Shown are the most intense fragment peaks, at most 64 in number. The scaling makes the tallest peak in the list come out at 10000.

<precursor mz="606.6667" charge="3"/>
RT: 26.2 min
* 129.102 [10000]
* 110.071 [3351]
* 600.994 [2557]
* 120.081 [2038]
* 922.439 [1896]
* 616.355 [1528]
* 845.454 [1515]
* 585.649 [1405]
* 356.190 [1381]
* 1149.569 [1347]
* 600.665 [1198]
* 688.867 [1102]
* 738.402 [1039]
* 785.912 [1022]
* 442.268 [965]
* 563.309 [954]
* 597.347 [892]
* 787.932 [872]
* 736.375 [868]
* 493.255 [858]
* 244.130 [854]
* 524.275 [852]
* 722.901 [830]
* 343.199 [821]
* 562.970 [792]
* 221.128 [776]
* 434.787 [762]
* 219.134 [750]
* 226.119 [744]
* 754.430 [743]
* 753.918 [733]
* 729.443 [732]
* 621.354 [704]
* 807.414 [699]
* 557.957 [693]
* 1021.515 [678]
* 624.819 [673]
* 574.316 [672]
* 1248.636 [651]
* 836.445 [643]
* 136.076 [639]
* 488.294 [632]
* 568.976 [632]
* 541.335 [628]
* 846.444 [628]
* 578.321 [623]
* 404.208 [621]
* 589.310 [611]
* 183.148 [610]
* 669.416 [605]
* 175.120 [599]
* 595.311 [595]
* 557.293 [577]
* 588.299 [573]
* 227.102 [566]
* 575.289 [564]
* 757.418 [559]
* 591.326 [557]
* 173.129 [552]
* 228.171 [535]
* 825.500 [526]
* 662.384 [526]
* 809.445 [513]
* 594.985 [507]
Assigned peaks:
imm. H 110.071
precursor-NH3(3+) 600.994
y8 922.439
y16(2+) 845.454
y3 356.190
y11 1149.569
precursor-H2O(3+) 600.665
y13(2+) 688.867
y14(2+) 738.402
b4 442.268
y15(2+) 787.932
y6 736.375
y4 493.255
b2 244.130
b14-H2O(2+) 722.901
b3 343.199
y2 219.134
b2-H2O 226.119
y5 621.354
y7 807.414
y9 1021.515
y12(2+) 624.819
y12 1248.636
y16-H2O(2+) 836.445
y7(2+) 404.208
b2-NH3 227.102
y11(2+) 575.289
int VK 228.171
Possible identities:
- KDVVKVGAVDADKHHSL, probability 0.99
Precursor mass error: -0.7 ppm
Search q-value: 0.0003
Source protein: Protein disulfide-isomerase A6 (PDIA6, Q15084)
Taxon: Homo sapiens
Neutral mass: 1816.978 Da
Order not fixed by the main ion series: G7-A8, S16-L17

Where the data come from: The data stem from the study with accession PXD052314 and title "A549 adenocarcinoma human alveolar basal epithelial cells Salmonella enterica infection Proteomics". The study's record names Escherichia coli and Homo sapiens. The sample: strain: A549; material: cells. Digestion enzyme: none used. Spectra were recorded on Orbitrap Exploris 480 using HCD fragmentation.